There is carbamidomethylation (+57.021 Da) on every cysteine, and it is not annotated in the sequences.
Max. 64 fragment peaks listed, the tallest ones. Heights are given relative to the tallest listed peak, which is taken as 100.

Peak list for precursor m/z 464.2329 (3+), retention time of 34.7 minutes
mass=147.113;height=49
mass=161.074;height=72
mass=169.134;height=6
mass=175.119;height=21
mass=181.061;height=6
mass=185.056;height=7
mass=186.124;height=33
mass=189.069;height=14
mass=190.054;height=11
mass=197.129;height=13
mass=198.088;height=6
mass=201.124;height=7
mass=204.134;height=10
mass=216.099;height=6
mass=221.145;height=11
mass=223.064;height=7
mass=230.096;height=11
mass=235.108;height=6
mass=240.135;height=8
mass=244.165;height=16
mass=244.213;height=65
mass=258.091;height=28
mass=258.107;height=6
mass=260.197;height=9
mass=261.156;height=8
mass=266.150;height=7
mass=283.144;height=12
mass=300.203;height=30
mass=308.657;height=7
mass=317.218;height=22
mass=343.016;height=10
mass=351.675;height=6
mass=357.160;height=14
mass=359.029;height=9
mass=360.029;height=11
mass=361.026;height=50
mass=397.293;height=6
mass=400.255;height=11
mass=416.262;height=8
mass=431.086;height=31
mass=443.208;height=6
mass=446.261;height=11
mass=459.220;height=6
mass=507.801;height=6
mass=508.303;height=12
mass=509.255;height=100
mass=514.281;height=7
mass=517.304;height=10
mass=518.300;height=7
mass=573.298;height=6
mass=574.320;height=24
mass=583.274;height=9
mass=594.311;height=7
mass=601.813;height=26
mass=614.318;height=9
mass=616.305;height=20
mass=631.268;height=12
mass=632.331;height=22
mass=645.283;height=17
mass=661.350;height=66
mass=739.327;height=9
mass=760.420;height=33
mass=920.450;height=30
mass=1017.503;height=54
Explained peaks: 147.113 is y1, 260.197 is y2, 317.218 is y3, 446.261 is y4, 574.320 is y6, 661.350 is y7, 760.420 is y8, 920.450 is y9, 1017.503 is y10, 509.255 is y10++, 573.298 is y11++, 601.813 is y12++, 189.069 is b2, 631.268 is b6, 357.160 is b4-NH3, 161.074 is a2, 186.124 is int GK, 198.088 is int SGA-H2O, 216.099 is int SGA, 230.096 is int PC-CO, 258.091 is int PC, 258.107 is int GAE, 443.208 is int GKPC
Putative IDs:
1) GMGKPCVSGAEGIK | very high, 99%
PTMs: only the fixed ones
Calculated monoisotopic mass: 1389.6745 Da
Precursor error: +1.7 ppm
Cleavages seen: 11 of 13
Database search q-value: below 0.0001
Protein: Pyruvate, phosphate dikinase (PPDK, P37213)
Location: 461-474
Stretches of unproven order: G1-M2, G9-A10

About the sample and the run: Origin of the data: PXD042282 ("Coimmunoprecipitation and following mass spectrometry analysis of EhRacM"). Organism: Entamoeba histolytica HM-1:IMSS. For digestion, trypsin was used. Spectra were acquired on Orbitrap Fusion Lumos.